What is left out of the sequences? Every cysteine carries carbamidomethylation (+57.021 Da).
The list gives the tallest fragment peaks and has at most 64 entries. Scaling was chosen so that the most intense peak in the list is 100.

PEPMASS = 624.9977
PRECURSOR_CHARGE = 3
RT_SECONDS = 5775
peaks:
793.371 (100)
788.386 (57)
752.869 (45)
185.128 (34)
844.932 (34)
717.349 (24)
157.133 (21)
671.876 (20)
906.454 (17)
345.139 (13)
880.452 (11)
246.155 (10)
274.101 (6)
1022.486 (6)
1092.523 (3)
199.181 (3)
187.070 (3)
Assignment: LALAASTQADRVDSVEAR (fairly confident)
PTMs: none
Molecular formula: C77H133N25O29
Theoretical neutral mass: 1871.9701 Da
Error: +0.6 ppm
Matched intensity: 59%
Bond coverage: 6 of 17
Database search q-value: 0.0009
Protein: Uncharacterized protein (PP_2532, Q88JW5)
Species: Pseudomonas putida
Neutral mass: 1871.971 Da
Matched peaks:
| m/z | ion |
|---|---|
| 157.133 | a2 |
| 185.128 | b2 |
| 187.070 | internal AD |
| 246.155 | y2 |
| 717.349 | y13(2+) |
| 752.869 | y14(2+) |
| 788.386 | y15(2+) |
| 844.932 | y16(2+) |
| 880.452 | y17(2+) |

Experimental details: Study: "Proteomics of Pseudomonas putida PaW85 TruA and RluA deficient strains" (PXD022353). Organism: Pseudomonas putida KT2440. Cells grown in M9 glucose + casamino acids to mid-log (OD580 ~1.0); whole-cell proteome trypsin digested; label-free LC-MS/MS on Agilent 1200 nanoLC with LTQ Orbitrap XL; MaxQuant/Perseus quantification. Protein cleavage by trypsin. Instrument = LTQ Orbitrap XL.